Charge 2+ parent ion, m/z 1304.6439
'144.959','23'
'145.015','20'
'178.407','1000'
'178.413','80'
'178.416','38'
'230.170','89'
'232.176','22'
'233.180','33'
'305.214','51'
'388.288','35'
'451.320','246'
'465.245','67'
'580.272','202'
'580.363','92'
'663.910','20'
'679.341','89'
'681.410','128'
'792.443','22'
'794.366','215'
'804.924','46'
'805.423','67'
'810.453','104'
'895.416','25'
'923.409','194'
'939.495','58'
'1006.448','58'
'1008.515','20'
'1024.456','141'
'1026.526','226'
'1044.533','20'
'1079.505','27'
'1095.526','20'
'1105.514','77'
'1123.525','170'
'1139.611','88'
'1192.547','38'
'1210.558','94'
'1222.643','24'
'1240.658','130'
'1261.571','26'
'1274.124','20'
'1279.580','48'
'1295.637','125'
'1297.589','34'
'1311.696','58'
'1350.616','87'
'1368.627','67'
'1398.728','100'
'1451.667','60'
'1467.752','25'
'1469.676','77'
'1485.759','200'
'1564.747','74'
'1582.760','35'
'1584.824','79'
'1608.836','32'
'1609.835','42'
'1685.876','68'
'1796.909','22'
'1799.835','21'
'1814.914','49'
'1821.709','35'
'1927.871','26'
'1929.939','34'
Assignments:
m/z 451.320: y1
m/z 580.363: y2
m/z 681.410: y3
m/z 810.453: y4
m/z 939.495: y5
m/z 1026.526: y6
m/z 1139.611: y7
m/z 1240.658: y8
m/z 1311.696: y9
m/z 1398.728: y10
m/z 1485.759: y11
m/z 1584.824: y12
m/z 1685.876: y13
m/z 1814.914: y14
m/z 1929.939: y15
m/z 465.245: b1
m/z 580.272: b2
m/z 679.341: b3
m/z 794.366: b4
m/z 923.409: b5
m/z 1024.456: b6
m/z 1123.525: b7
m/z 1210.558: b8
m/z 1297.589: b9
m/z 1368.627: b10
m/z 1469.676: b11
m/z 1582.760: b12
m/z 1927.871: b15
m/z 792.443: y4-H2O
m/z 1008.515: y6-H2O
m/z 1222.643: y8-H2O
m/z 1467.752: y11-H2O
m/z 1796.909: y14-H2O
m/z 1006.448: b6-H2O
m/z 1105.514: b7-H2O
m/z 1192.547: b8-H2O
m/z 1279.580: b9-H2O
m/z 1350.616: b10-H2O
m/z 1451.667: b11-H2O
m/z 1564.747: b12-H2O
m/z 895.416: a5
m/z 1095.526: a7
m/z 1295.637: p-H2O(2+)
m/z 305.214: intact tag
Candidate: [TMTpro]-C[Carbamidomethyl]DVDETVSSATLSEETEK[TMTpro] (prob. 99%)
Modifications: a TMTpro tag on the N-terminus, carbamidomethylation on C1 and a TMTpro tag on K18
Formula: C95[13C]14H180N22[15N]4O44S
Theoretical neutral mass: 2607.2719 Da
Error: +0.5 ppm
Share of listed intensity explained: 69%
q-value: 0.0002
Protein's organism: Homo sapiens

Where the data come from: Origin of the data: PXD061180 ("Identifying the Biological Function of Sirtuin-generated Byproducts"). organism=Homo sapiens. Recorded for this sample: strain: HCT116; material: cell lysate; extract: soluble fraction after 48-58 °C heat gradient; multiplexed treatments: water control, O-acetyl-ADP-ribose, ADP-ribose, nicotinamide, NAD, AMP (1 mM each). Proteins were subjected to digestion with trypsin. These are HCD spectra acquired on Orbitrap Fusion Lumos.